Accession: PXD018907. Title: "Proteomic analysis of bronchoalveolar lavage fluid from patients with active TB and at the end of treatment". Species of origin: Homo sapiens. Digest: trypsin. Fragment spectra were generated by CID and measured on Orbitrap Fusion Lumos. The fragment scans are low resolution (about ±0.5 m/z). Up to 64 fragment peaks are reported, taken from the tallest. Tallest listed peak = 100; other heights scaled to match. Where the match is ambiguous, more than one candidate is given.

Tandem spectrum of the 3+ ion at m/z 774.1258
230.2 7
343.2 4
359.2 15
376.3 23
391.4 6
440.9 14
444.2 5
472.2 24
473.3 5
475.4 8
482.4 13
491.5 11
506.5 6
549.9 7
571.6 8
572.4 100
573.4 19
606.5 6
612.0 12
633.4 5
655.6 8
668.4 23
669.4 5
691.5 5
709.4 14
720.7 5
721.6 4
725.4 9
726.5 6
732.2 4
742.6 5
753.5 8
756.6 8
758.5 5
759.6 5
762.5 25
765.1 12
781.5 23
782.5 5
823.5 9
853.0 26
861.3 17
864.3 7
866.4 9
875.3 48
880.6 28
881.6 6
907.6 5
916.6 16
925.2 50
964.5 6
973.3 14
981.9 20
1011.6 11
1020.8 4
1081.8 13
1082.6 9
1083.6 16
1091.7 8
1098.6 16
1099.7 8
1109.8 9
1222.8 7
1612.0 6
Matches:
- [TMT6plex]-EIPVLVTQISSTNHPVK[TMT6plex], 99%
Chemical formula: C99[13C]8H180N24[15N]2O30 | Theoretical neutral mass: 2319.3568 Da | Matched intensity: 70% | Organism: Homo sapiens | Observed mass: 2319.356 Da | Order taken from the database: P3-V4, S11-T12
Marked peaks:
ion	m/z
y3+	572.4
y15++	925.2
b14++	875.3
b6+	880.6
b2+	472.2
b4+	668.4
y1+	376.3
b5+	781.5
y16++	981.9
y3+ 13C	573.4
y8+	1098.6
b1+	359.2
b16++	973.3
b6++	440.9
y4+	709.4
b9++	612.0
b7++	491.5
y7+	1011.6
y5+	823.5
b8+	1109.8
y8+ 13C	1099.7
a5+	753.5
b8-H2O+	1091.7
b10++	655.6
y2+	475.4
y8++	549.9
b9+	1222.8
b6+ 13C	881.6
y9++	606.5
y7++	506.5
b13+	1612.0
b5+ 13C	782.5
b4+ 13C	669.4
y4-H2O+	691.5
y6-NH3+	907.6
a2+	444.2
b2+ 13C	473.3